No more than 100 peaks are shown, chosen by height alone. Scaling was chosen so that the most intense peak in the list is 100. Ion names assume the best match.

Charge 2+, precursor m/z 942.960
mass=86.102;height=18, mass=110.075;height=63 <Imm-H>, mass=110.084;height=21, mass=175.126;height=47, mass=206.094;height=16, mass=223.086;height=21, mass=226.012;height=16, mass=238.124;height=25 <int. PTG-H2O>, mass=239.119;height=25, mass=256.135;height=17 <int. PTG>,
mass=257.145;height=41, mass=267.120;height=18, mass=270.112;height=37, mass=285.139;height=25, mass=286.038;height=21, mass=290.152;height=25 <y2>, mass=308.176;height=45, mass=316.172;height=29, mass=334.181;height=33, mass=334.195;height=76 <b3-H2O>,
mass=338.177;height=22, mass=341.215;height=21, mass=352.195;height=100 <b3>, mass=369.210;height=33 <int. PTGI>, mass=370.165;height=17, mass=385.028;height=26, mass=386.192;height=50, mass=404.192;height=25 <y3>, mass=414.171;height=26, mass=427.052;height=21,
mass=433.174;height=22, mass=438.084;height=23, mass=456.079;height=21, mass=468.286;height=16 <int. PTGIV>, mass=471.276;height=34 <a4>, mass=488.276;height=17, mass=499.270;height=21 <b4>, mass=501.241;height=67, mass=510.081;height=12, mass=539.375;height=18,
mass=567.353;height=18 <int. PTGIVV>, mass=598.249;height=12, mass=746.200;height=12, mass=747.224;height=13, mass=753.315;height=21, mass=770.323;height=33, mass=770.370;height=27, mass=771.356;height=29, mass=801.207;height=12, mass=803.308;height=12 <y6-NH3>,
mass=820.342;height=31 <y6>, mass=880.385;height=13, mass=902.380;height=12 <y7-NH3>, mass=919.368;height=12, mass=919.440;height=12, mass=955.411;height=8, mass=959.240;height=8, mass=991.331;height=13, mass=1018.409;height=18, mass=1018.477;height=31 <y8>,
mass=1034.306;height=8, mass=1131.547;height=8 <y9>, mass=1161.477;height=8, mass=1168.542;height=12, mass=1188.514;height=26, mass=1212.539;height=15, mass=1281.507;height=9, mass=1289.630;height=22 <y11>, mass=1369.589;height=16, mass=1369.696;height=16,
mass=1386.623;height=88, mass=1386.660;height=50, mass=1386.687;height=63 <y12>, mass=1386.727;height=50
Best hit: ITHFPTGIVVQC(+57.02)QNDR, probability 0.99
Chemical formula: C81H129N25O25S
Calculated mass: 1883.9312 Da
Intensity explained: 32%
Bonds covered: 8 of 15
From protein: Peptide chain release factor 2 (prfB, P55999)
Position in protein: 262-277
Organism: Helicobacter pylori
Precursor neutral mass: 1883.905 Da

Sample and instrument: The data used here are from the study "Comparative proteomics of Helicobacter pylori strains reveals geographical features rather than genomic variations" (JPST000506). Sample details: organism: Helicobacter pylori. Peptides were generated by digestion with trypsin.